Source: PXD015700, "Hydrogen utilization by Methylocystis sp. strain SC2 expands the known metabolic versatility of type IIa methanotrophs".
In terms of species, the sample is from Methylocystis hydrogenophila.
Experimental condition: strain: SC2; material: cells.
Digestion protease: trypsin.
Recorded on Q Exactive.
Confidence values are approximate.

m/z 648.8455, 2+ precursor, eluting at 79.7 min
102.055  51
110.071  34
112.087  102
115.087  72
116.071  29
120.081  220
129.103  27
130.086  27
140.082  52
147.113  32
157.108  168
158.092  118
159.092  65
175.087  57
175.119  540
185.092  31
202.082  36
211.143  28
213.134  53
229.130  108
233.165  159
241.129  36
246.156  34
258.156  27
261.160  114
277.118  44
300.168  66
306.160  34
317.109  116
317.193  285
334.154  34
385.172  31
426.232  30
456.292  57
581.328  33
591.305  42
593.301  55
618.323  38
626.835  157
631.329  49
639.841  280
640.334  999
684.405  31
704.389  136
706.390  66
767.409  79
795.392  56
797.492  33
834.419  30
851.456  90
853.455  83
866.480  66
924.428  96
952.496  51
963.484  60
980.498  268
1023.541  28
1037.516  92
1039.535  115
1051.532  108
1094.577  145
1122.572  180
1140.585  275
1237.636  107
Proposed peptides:
1. RTWFLFEAAR 99%
Modified residues: none | Calculated monoisotopic mass: 1295.6775 Da | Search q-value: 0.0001 | Neutral mass: 1295.676 Da | Order not shown by the fragments: none
Assigned peaks: 175.119: y1, 246.156: y2, 317.193: y3, 593.301: y5, 706.390: y6, 853.455: y7, 1039.535: y8, 1140.585: y9, 258.156: b2, 591.305: b4, 704.389: b5, 851.456: b6, 426.232: b6 2+, 980.498: b7, 1051.532: b8, 1122.572: b9, 157.108: y1-H2O, 158.092: y1-NH3, 229.130: y2-NH3, 300.168: y3-NH3, 241.129: b2-NH3, 1023.541: a8, 1094.577: a9, 639.841: parent-H2O 2+, 640.334: parent-NH3 2+, 233.165: internal-FL-CO, 261.160: internal-FL, 277.118: internal-FE, 306.160: internal-WF-CO, 334.154: internal-WF, 102.055: imm. E, 112.087: imm. R-NH3, 120.081: imm. F, 159.092: imm. W